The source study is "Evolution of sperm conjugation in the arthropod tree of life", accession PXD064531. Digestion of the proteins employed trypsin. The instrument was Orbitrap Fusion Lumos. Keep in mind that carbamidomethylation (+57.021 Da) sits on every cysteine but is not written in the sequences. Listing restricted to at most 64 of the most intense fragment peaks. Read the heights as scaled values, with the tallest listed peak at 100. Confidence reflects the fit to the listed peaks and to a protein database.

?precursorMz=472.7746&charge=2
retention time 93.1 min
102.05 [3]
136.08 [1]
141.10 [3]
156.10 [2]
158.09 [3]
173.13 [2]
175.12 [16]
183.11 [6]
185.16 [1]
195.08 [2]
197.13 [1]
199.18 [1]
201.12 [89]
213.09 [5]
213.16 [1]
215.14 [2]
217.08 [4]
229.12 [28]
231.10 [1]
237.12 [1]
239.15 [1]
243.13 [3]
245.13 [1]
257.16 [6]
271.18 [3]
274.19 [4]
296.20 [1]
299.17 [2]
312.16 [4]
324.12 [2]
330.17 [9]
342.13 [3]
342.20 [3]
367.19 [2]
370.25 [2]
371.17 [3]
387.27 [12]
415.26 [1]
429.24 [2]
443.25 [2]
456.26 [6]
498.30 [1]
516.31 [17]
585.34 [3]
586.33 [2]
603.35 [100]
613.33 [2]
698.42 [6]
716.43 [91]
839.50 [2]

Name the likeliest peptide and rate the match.
- DLLSEIVR	0.99

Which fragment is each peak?
y1 at 175.12; y2 at 274.19; y3 at 387.27; y4 at 516.31; y5 at 603.35; y6 at 716.43; b2 at 229.12; b3 at 342.20; b4 at 429.24; y1-NH3 at 158.09; y2-NH3 at 257.16; y3-NH3 at 370.25; y4-H2O at 498.30; y5-H2O at 585.34; y6-H2O at 698.42; a2 at 201.12; int IV-CO at 185.16; int IV at 213.16; int EI-CO at 215.14; int SE at 217.08; int EI at 243.13; int LSE-H2O at 312.16; int LSE at 330.17; int LLSE at 443.25; imm E at 102.05

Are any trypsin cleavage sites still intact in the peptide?
None.

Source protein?
Radial spoke head protein 3 homolog (g.36743, A0A1B6GCM0, Cuerna arida), residues 330 to 337 (shared; other genes: 2).

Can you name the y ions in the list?
y1, y2, y3, y4, y5 and y6.